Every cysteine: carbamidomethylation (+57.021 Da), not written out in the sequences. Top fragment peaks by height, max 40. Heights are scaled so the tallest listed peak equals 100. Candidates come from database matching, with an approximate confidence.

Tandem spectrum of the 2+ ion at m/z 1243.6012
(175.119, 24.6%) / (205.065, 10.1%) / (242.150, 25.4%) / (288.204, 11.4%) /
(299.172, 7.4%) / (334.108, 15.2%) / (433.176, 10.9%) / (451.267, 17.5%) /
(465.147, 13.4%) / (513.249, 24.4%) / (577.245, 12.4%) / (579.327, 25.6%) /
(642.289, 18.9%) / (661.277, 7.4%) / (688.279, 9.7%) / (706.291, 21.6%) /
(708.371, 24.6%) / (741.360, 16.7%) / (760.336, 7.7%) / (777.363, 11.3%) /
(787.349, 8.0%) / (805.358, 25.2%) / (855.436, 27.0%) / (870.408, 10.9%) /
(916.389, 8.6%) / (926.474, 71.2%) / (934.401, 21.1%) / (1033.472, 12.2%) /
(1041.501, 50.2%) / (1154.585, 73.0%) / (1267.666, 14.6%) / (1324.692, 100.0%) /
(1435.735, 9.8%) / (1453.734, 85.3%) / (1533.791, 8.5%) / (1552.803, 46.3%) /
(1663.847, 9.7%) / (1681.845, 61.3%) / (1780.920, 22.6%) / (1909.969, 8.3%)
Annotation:
y1	175.119
y2	288.204
y3	451.267
y4	579.327
y5	708.371
y6	855.436
y7	926.474
y8	1041.501
y9	1154.585
y10	1267.666
y11	1324.692
y12	1453.734
y13	1552.803
y14	1681.845
y15	1780.920
y16	1909.969
b3	242.150
b6	577.245
b7	706.291
b8	805.358
b9	934.401
b10	1033.472
y12-H2O	1435.735
y14-H2O	1663.847
b6-CH4SO	513.249
b7-CH4SO	642.289
b7-H2O	688.279
b8-CH4SO	741.360
b8-H2O	787.349
b9-CH4SO	870.408
b9-H2O	916.389
a8	777.363
int. GM[Oxidation]	205.065
int. GM[Oxidation]E	334.108
int. GM[Oxidation]EV	433.176
int. MGM[Oxidation]E	465.147
Candidate peptides:
* AGLMGM[Oxidation]EVEVEGILDAFEQYLR (prob. 0.70)
* AGLM[Oxidation]GMEVEVEGILDAFEQYLR (prob. 0.25)
Same sequence; the site is what is uncertain.
Protein's organism: Trypanosoma brucei
Neutral mass: 2485.188 Da

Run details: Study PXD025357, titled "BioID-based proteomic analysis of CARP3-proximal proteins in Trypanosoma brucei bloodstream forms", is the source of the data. In terms of species, the sample is from Trypanosoma brucei. Recorded for this sample: material: cells; time: bloodstream form. Protein cleavage by trypsin. Measured on Q Exactive. These are deconvoluted peaks, so an ion of higher charge, the precursor included, can appear at its 1+ m/z.